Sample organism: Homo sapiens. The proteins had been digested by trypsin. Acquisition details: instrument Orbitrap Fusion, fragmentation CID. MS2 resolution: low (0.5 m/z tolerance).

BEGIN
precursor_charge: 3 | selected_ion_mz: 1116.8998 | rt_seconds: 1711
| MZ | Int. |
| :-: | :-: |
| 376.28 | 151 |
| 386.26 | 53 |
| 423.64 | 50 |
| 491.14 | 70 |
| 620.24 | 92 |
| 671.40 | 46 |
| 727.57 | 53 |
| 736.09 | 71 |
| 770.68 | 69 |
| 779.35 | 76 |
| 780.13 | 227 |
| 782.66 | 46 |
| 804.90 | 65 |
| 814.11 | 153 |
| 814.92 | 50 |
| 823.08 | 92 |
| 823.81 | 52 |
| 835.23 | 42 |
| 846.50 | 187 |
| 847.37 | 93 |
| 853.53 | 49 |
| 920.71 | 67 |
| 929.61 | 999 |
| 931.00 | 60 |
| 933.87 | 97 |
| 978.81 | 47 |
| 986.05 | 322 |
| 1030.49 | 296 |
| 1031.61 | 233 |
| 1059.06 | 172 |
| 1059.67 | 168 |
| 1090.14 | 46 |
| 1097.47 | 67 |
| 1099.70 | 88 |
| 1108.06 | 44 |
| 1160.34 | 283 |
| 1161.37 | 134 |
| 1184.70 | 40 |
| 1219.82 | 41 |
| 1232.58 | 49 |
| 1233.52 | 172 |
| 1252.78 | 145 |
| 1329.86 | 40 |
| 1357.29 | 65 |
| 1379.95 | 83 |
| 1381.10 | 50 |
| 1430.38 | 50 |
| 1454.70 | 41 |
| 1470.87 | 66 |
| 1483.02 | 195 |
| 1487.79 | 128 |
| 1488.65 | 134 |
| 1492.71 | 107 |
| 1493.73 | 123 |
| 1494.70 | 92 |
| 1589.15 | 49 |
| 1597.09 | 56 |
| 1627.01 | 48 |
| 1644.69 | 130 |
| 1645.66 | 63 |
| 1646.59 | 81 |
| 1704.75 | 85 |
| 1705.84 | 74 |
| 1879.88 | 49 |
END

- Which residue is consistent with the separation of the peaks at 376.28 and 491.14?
  Gap of 114.86 observed, consistent with residue mass 115.03 for aspartate (D).

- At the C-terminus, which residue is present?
  Lysine [K].

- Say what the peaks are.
  m/z 376.28: y1 +K(tmt)
m/z 491.14: y2 +D
m/z 620.24: y3 +E
m/z 846.50: y5 +PE
m/z 423.64: y5 2+
m/z 1030.49: y7 +PS
m/z 1232.58: y9 +DS
m/z 1492.71: y11 +IF
m/z 1704.75: y13 +PD
m/z 386.26: b1 +(tmt)-R
m/z 1470.87: b12
m/z 736.09: b12 2+
m/z 779.35: b13 2+ +S
m/z 1644.69: b14 +S
m/z 823.08: b14 2+
m/z 1059.06: b18 2+
m/z 1160.34: b20 2+ +DS
m/z 931.00: y15-H2O 2+
m/z 814.11: b14-H2O 2+
m/z 847.37: y5 isotope
m/z 1031.61: y7 isotope
m/z 1493.73: y11 isotope
m/z 1645.66: b14 isotope
m/z 1705.84: y13 isotope

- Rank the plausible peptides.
  - (tmt)-RPPSQSLTSSSLSSPDIFDSPSPEEDK(tmt) (99%)

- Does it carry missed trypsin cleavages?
  None.

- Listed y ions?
  y1, y2, y3, y5, y7, y9, y11 and y13.

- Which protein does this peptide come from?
  SH3 domain-containing kinase-binding protein 1 (SH3KBP1, Q96B97), residues 490 to 516.